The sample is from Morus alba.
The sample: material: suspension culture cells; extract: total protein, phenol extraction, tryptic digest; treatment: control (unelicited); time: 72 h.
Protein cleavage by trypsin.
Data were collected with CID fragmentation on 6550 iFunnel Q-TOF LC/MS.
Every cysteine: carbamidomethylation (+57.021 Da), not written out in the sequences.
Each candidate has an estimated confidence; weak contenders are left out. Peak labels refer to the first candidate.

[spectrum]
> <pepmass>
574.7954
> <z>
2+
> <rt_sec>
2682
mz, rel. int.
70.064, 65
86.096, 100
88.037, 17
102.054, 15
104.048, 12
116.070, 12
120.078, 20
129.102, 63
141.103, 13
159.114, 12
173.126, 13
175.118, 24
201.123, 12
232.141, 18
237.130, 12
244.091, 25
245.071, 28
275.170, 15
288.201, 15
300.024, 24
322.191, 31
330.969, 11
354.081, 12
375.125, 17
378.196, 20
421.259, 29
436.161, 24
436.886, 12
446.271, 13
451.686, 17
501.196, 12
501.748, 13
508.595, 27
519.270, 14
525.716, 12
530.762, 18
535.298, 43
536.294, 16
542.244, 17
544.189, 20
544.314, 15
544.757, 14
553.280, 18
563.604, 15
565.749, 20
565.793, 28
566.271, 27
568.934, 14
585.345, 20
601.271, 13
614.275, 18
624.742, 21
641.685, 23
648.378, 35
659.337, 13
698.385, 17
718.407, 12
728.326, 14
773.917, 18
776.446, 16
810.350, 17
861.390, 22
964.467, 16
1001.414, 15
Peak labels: 175.118 -> y1 +R | 322.191 -> y2 +F | 421.259 -> y3 +V | 535.298 -> y4 +N | 648.378 -> y5 +L | 776.446 -> y6 +Q | 244.091 -> b3 +AGD | 501.196 -> b5 +EQ | 614.275 -> b6 +L | 728.326 -> b7 +N | 501.748 -> y8-H2O++ | 530.762 -> y9-NH3++ | 810.350 -> b8-NH3 | 565.793 -> precursor-H2O++ | 566.271 -> precursor-NH3++ | 86.096 -> immonium L/I | 102.054 -> immonium E | 120.078 -> immonium F
Candidate peptides:
1. AGDEQLNVFR	90%
Mods: none
Elemental formula: C49H77N15O17
Error: +12.2 ppm
Bonds covered: 7 of 9
Protein: glycine--tRNA ligase (L484_013137, W9RM55)
Location: 561-570
Measured neutral mass: 1147.576 Da
Order not fixed by the main ion series: A1-D3